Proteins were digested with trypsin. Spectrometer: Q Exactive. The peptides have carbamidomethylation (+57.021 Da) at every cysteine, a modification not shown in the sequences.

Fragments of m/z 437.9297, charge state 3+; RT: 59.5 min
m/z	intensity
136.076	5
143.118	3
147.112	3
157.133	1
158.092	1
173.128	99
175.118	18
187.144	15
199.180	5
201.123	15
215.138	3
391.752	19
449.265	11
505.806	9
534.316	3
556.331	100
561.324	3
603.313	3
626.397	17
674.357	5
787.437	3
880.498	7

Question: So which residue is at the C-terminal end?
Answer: It is arginine (R).

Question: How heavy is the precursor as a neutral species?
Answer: M = (m/z − 1.00728) × 3 = 1310.767 Da.

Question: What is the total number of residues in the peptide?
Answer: 12 residues long.

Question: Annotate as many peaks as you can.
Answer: y1 = 175.118, y6 = 626.397, y7^2+ = 391.752, y8^2+ = 449.265, y9^2+ = 505.806, y10^2+ = 556.331, b2 = 201.123, y1-NH3 = 158.092, y8-NH3 = 880.498, a2 = 173.128, int IT-CO = 187.144, int IT = 215.138

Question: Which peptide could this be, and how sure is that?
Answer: SITLDRPALLGR
Match confidence: 99%
Other contenders: none in contention

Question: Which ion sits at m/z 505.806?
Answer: Ion: y9^2+. m/z: 505.806. Corresponds to the last 9 residues (LDRPALLGR), charge 2+.

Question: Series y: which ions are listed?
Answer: y1, y6, y7, y8, y9 and y10.

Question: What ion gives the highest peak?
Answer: mz=556.331; ion=y10^2+; description=the last 10 residues (TLDRPALLGR), charge 2+